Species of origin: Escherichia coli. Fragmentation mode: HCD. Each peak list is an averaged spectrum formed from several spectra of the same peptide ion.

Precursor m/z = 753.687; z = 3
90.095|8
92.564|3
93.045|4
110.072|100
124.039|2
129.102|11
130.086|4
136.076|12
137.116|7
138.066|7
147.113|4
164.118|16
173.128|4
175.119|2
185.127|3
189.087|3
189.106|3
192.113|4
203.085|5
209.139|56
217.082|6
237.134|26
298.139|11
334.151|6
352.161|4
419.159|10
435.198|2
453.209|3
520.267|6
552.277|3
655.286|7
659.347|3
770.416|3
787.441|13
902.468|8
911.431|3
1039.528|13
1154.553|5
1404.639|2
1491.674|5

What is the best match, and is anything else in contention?
HVDTVCISSYDHDNQRELK
Estimated confidence: 99%

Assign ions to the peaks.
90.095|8 ?
92.564|3 ?
93.045|4 ?
110.072|100 imm. H
124.039|2 ?
129.102|11 y1-H2O+
130.086|4 y1-NH3+
136.076|12 imm. Y
137.116|7 ?
138.066|7 ?
147.113|4 y1+
164.118|16 ?
173.128|4 ?
175.119|2 ?
185.127|3 ?
189.087|3 int. DT-CO
189.106|3 ?
192.113|4 ?
203.085|5 int. VC
209.139|56 a2+
217.082|6 int. DT
237.134|26 b2+
298.139|11 ?
334.151|6 b3-H2O+
352.161|4 b3+
419.159|10 int. DTVC
435.198|2 b4-H2O+
453.209|3 b4+
520.267|6 y8++
552.277|3 b5+
655.286|7 b6+
659.347|3 ?
770.416|3 y6-NH3+
787.441|13 y6+
902.468|8 y7+
911.431|3 ?
1039.528|13 y8+
1154.553|5 y9+
1404.639|2 y11+
1491.674|5 y12+